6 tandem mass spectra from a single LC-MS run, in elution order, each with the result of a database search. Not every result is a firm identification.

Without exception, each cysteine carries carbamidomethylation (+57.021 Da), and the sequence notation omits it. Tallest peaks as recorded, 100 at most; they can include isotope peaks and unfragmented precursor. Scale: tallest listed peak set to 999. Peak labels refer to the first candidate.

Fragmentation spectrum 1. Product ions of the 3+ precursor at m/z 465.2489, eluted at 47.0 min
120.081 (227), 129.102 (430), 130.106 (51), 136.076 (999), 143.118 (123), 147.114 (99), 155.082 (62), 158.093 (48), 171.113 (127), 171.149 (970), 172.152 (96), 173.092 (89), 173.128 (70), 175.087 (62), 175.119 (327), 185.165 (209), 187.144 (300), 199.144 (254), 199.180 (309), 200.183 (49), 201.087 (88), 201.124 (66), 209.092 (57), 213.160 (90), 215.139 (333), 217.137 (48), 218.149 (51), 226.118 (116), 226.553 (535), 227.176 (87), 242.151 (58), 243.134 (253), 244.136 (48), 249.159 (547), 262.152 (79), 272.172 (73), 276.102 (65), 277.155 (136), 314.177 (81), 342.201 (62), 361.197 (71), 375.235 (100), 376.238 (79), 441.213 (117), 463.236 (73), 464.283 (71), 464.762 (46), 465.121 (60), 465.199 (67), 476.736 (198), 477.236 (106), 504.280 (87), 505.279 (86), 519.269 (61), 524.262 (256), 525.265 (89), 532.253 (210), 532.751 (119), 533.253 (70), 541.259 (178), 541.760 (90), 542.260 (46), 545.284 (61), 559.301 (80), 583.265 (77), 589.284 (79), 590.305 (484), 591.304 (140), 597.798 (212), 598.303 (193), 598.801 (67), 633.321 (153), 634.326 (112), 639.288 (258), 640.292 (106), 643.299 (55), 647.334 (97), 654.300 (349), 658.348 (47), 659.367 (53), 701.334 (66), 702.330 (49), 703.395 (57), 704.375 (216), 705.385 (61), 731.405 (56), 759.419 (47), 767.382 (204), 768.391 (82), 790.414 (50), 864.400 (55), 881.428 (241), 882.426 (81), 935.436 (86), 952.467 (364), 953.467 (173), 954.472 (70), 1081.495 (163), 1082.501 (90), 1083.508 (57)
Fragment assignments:
136.076 → imm(Y)
158.093 → y1-NH3+
171.149 → a2+
172.152 → a2+ isotope
173.092 → int(EA-CO)
175.119 → y1+
185.165 → int(VL-CO)
199.144 → b2+
201.087 → int(EA)
213.160 → int(VL)
215.139 → int(LE-CO)
243.134 → int(LE)
244.136 → int(LE) isotope
342.201 → int(VLE)
361.197 → y2+
441.213 → y6++
476.736 → y7++
477.236 → y7++ isotope
524.262 → y3+
525.265 → y3+ isotope
532.253 → y8-H2O++
532.751 → y8-H2O++ isotope
533.253 → y8-H2O++ 2nd isotope
541.259 → y8++
541.760 → y8++ isotope
542.260 → y8++ 2nd isotope
589.284 → y9-NH3++
597.798 → y9++
598.303 → y9++ isotope
598.801 → y9++ 2nd isotope
639.288 → y4+
640.292 → y4+ isotope
647.334 → y10++
767.382 → y5+
768.391 → y5+ isotope
864.400 → y6-NH3+
881.428 → y6+
882.426 → y6+ isotope
935.436 → y7-NH3+
952.467 → y7+
953.467 → y7+ isotope
954.472 → y7+ 2nd isotope
Sequence: VVLEANKDYWR isolated at M+1
Match probability: 0.99
Other possibilities: nothing close
Protein match: ABC transporter substrate-binding protein (CBS1_07630, A0ABX5QSV9)

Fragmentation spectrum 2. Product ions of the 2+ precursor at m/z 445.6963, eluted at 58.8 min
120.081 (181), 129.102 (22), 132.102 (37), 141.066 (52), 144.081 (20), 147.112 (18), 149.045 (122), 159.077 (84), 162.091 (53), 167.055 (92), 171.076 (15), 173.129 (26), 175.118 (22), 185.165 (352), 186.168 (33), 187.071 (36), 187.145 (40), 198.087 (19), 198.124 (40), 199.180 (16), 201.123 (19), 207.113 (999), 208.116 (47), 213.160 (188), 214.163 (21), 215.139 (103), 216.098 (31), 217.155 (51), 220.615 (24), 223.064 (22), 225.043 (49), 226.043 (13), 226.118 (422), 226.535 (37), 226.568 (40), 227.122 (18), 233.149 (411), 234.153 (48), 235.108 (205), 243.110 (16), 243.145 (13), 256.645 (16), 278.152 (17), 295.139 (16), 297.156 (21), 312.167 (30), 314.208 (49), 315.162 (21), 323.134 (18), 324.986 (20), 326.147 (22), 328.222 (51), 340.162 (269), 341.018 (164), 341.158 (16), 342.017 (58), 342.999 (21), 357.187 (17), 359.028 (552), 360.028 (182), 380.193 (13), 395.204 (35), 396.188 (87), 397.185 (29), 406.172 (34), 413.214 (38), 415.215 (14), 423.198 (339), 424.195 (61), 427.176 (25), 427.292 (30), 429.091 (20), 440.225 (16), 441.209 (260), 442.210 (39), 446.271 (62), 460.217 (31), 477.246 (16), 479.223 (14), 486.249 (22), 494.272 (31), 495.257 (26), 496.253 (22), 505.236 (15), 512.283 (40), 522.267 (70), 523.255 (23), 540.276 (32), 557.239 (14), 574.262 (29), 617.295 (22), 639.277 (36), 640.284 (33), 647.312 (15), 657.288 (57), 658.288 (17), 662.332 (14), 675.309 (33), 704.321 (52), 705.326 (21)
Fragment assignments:
129.102 → y1-H2O+
147.112 → y1+
159.077 → a2+
187.071 → b2+
278.152 → y2+
415.215 → y3+
486.249 → y4+
617.295 → y5+
704.321 → y6+
705.326 → y6+ isotope
Sequence: GESMAHMK
Match probability: 0.65
Other possibilities: something else 0.35

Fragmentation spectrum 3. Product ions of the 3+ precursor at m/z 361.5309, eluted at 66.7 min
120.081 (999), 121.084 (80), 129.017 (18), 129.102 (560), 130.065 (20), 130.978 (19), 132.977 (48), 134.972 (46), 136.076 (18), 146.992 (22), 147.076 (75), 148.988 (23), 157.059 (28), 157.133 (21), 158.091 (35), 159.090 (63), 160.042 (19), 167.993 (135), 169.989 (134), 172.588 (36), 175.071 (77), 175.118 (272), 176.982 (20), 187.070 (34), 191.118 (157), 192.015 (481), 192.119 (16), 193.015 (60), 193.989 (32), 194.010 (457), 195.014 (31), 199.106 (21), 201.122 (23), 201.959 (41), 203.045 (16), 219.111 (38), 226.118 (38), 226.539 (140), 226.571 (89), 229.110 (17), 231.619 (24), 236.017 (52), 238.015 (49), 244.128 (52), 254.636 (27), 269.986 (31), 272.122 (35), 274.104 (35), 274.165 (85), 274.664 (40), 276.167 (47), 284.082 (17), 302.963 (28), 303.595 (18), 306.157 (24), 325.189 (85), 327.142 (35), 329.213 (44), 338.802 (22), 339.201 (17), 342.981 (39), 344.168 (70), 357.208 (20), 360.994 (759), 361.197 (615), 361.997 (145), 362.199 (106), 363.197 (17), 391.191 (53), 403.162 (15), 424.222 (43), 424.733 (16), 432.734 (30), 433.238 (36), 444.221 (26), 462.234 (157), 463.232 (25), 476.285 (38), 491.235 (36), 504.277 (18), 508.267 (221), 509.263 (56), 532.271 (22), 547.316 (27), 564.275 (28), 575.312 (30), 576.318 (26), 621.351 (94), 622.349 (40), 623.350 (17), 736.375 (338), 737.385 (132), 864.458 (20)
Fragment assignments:
120.081 → imm(F)
121.084 → imm(F) isotope
158.091 → y1-NH3+
159.090 → imm(W)
172.588 → y2-NH3++
175.118 → y1+
191.118 → a2+
192.119 → a2+ isotope
219.111 → b2+
231.619 → b4++
244.128 → int(KD)
254.636 → y3++
276.167 → int(FK)
344.168 → y2-NH3+
357.208 → int(KDI)
424.222 → y6-NH3++
432.734 → y6++
444.221 → b4-H2O+
462.234 → b4+
491.235 → y3-NH3+
504.277 → int(FKDI)
508.267 → y3+
575.312 → b5+
621.351 → y4+
622.349 → y4+ isotope
623.350 → y4+ 2nd isotope
736.375 → y5+
737.385 → y5+ isotope
864.458 → y6+
Sequence: AFKDIFWR
Match probability: 0.95
Other possibilities: nothing close
Mass error: -0.0 ppm
Protein match: ABC transporter permease (CBS1_06680, A0ABX5QSQ9)

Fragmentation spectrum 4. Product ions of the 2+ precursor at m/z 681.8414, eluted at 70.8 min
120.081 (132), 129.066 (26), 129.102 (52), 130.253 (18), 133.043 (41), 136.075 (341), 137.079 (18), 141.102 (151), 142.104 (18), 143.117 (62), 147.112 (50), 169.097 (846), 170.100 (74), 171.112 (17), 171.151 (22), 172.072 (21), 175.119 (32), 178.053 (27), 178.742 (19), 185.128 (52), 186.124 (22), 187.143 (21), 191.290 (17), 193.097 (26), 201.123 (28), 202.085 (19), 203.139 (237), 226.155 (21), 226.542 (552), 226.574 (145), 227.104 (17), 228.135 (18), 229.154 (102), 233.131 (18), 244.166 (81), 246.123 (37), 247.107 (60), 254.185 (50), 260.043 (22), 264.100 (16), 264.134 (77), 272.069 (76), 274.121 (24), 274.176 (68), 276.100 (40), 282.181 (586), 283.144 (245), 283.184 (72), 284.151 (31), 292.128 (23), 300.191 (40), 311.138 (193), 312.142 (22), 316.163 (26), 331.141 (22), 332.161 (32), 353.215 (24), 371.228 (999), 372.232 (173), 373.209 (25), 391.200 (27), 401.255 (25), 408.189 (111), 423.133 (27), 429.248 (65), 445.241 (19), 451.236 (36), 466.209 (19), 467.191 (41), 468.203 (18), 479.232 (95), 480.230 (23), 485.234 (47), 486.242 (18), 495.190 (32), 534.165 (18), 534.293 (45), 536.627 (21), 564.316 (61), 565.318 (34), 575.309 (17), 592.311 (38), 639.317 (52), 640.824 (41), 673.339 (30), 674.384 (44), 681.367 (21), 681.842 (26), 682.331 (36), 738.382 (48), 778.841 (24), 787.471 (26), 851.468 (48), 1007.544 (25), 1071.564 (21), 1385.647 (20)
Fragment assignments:
120.081 → imm(F)
129.102 → y1-H2O+
136.075 → imm(Y)
137.079 → imm(Y) isotope
147.112 → y1+
226.155 → y2-H2O+
244.166 → y2+
264.134 → a2+
274.121 → b2-H2O+
292.128 → b2+
331.141 → b3-H2O+
391.200 → y3+
495.190 → b4-NH3+
639.317 → y5+
674.384 → y6-CH4SO+
681.842 → parent++
738.382 → y6+
787.471 → y7-CH4SO+
851.468 → y7+
Sequence: QYGYLVTFM[Oxidation]PK
Match probability: 0.45
Other possibilities: QYGYIVTFM[Oxidation]PK 0.45
Mass alone cannot separate the I and L versions.

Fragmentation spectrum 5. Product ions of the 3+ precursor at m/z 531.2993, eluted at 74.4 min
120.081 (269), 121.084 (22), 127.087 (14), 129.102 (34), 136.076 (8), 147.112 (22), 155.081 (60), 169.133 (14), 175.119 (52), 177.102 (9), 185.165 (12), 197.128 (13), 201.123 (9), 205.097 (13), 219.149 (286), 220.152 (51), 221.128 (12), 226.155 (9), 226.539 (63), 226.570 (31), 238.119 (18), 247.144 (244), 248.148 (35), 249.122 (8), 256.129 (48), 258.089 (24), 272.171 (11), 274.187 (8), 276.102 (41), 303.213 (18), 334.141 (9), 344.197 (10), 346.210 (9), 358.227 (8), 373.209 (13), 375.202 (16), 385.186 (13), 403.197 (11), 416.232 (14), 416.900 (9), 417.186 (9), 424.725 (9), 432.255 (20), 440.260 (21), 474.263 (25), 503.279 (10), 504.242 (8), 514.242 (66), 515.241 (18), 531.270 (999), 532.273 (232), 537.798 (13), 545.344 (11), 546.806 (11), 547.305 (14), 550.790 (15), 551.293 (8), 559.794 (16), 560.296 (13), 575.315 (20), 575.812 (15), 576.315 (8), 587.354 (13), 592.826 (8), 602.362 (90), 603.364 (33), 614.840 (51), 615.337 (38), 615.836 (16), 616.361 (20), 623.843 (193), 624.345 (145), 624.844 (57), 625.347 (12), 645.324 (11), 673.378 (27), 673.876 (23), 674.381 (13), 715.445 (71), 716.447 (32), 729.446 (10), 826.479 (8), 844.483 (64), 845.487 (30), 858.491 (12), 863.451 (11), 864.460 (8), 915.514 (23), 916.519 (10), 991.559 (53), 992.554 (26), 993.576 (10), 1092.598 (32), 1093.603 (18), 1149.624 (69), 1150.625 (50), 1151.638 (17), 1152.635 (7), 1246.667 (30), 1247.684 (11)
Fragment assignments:
120.081 → imm(F)
121.084 → imm(F) isotope
127.087 → int(PG-CO)
129.102 → y1-H2O+
147.112 → y1+
155.081 → int(PG)
169.133 → int(VP-CO)
197.128 → int(VP)
219.149 → a2+
220.152 → a2+ isotope
221.128 → int(TF-CO)
238.119 → int(PGT-H2O)
247.144 → b2+
248.148 → b2+ isotope
249.122 → int(TF)
256.129 → int(PGT)
303.213 → y2+
344.197 → int(FVP)
346.210 → b3+
358.227 → y6++
403.197 → int(PGTF)
416.232 → y11+++
432.255 → y3+
537.798 → y9-H2O++
545.344 → y4+
546.806 → y9++
547.305 → y9++ isotope
575.315 → y10++
575.812 → y10++ isotope
576.315 → y10++ 2nd isotope
602.362 → y5+
603.364 → y5+ isotope
614.840 → y11-H2O++
615.337 → y11-H2O++ isotope
615.836 → y11-H2O++ 2nd isotope
623.843 → y11++
624.345 → y11++ isotope
624.844 → y11++ 2nd isotope
625.347 → y11++ 3rd isotope
645.324 → int(PGTFEL)
673.378 → y12++
673.876 → y12++ isotope
674.381 → y12++ 2nd isotope
715.445 → y6+
716.447 → y6+ isotope
826.479 → y7-H2O+
844.483 → y7+
845.487 → y7+ isotope
991.559 → y8+
992.554 → y8+ isotope
1092.598 → y9+
1093.603 → y9+ isotope
1149.624 → y10+
1150.625 → y10+ isotope
1151.638 → y10+ 2nd isotope
1152.635 → y10+ 3rd isotope
1246.667 → y11+
Sequence: VFVPGTFELGLERK
Match probability: 0.99
Other possibilities: nothing close
Mass error: -0.6 ppm
Protein match: LysM peptidoglycan-binding domain-containing protein (CBS1_02480, A0ABX5QQW4)

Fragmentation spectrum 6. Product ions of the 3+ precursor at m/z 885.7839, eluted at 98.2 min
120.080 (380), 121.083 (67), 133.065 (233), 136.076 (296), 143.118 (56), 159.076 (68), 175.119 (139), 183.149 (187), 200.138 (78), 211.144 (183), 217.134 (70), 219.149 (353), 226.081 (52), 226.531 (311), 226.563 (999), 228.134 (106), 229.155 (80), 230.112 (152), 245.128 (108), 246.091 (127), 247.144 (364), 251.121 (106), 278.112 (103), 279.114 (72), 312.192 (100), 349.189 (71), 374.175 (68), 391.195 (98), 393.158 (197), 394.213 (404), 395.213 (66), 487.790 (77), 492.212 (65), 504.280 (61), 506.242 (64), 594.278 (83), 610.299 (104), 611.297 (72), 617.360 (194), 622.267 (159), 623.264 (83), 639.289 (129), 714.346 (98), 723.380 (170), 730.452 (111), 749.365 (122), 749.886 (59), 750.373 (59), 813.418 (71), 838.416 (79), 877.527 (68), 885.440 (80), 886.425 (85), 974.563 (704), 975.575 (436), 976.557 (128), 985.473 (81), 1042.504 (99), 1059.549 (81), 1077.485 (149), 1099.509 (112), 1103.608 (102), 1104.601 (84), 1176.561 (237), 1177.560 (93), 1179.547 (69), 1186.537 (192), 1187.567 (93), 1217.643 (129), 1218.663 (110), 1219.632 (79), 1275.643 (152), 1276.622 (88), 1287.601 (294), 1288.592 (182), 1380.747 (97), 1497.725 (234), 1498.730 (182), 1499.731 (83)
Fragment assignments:
120.080 → imm(F)
121.083 → imm(F) isotope
136.076 → imm(Y)
175.119 → y1+
219.149 → a2+
247.144 → b2+
391.195 → y3+
487.790 → y8++
504.280 → y4+
617.360 → y5+
714.346 → int(PEKMEV)
730.452 → y6+
877.527 → y7+
974.563 → y8+
975.575 → y8+ isotope
1077.485 → b9+
1103.608 → y9+
1176.561 → b10+
1177.560 → b10+ isotope
1217.643 → y10+
1275.643 → b11+
Sequence: FVTDPEKMEVVYNEPFILITDR
Match probability: 0.99
Other possibilities: nothing close
Mass error: -0.1 ppm
Protein match: Chaperonin GroEL (groL, A0ABX5QTC8)

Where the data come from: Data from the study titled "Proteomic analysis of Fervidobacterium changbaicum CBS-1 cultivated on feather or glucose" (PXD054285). Taxon: Fervidobacterium changbaicum. Recorded for this sample: strain: CBS-1; genome: CP026721. Proteins were subjected to digestion with trypsin. The experiment used Orbitrap Exploris 480 as its mass spectrometer.